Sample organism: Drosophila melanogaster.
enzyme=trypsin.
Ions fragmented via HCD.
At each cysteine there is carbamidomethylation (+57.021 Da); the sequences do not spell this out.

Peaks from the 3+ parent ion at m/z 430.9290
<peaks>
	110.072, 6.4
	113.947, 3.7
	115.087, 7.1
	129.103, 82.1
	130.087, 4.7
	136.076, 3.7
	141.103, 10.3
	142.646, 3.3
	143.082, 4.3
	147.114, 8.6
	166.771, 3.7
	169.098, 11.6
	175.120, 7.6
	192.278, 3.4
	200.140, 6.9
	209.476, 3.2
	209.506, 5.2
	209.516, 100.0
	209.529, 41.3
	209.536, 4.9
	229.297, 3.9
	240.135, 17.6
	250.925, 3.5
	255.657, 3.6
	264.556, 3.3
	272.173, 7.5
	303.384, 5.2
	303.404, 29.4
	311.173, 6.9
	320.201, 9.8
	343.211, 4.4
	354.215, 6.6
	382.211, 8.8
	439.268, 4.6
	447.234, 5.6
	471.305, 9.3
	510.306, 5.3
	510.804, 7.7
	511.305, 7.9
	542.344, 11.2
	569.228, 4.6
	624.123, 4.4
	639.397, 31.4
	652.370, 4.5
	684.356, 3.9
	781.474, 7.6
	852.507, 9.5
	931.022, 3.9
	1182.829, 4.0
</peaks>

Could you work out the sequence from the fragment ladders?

The precursor at m/z 430.9290 with charge 3+ has a neutral mass of 1289.765 Da.

y ladder as read from the C-terminus, with water plus a proton (19.018) as the base:
y1 175.120: +156.102 = R
y2 272.173: +97.053 = P
y3 343.211: +71.038 = A
y4 471.305: +128.094 = K
y5 542.344: +71.039 = A
y6 639.397: +97.053 = P
y8 781.474: +142.077 = tentatively A + A
y9 852.507: +71.033 = A
Whole peptide (MH+) minus the last y ion: 438.27 = residues left unassigned

We read the b series from the N-terminus, starting from a proton (1.007):
b2 143.082: +142.075 = tentatively A + A
b? 439.268: +296.186 = residues left unassigned
b? 510.306: +71.038 = A

Partial sequence: (142.075 Da)(296.186 Da)A(142.077 Da)PAKAPR.

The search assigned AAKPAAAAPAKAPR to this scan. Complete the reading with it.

142.075 = AA (calculated 142.074)
296.186 = KPA (calculated 296.185)
142.077 = AA (calculated 142.074)
The peptide's calculated mass is 1289.757 Da.

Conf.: high
What each peak is:
y(1): 175.120
y(2): 272.173
y(3): 343.211
y(4): 471.305
y(5): 542.344
y(6): 639.397
y(6)^2+: 320.201
y(8): 781.474
y(9): 852.507
y(11)^2+: 510.804
b(2): 143.082
b(5): 439.268
b(6): 510.306
b(6)^2+: 255.657
a(2): 115.087
PAA internal: 240.135
PAAA internal: 311.173
PAAAA internal: 382.211
y(11)^2+ isotope: 511.305